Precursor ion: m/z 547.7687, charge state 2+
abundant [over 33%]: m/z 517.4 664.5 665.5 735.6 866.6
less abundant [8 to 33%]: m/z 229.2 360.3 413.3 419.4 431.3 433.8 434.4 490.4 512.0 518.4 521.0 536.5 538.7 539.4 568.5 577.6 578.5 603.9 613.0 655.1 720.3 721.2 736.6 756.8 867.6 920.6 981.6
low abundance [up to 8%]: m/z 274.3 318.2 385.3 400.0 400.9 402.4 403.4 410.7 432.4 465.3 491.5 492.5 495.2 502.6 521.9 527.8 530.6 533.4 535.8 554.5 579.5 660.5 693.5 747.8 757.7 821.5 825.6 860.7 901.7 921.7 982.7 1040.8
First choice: IDMAFDQVR
Chance of being right: 99%
Modified residues: none
Formula: C47H75N13O15S
Calculated monoisotopic mass: 1093.5226 Da
Precursor mass error: +0.2 ppm
Cleavages seen: 8 of 8
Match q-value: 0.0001
Observed mass: 1093.523 Da
Order not shown by the fragments: none
What each peak is:
229.2  b(2)
274.3  y(2)
360.3  b(3)
385.3  y(3)-NH3
402.4  y(3)
413.3  b(4)-H2O
431.3  b(4)
432.4  b(4) iso1
433.8  y(7)++
517.4  y(4)
518.4  y(4) iso1
538.7  p-H2O++
578.5  b(5)
579.5  b(5) iso1
664.5  y(5)
665.5  y(5) iso1
693.5  b(6)
735.6  y(6)
736.6  y(6) iso1
821.5  b(7)
866.6  y(7)
867.6  y(7) iso1
920.6  b(8)
921.7  b(8) iso1
981.6  y(8)
982.7  y(8) iso1

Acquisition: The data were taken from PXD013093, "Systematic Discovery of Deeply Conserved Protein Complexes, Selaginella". This sample is of Selaginella moellendorffii origin. Sample conditions: run type: fraction series; material: green tissue; extract: native protein extract, size exclusion chromatography; fraction: SEC fraction 26. enzyme=trypsin. Acquisition instrument: Orbitrap Fusion Lumos. Expect fragment mass errors of up to 0.5 m/z.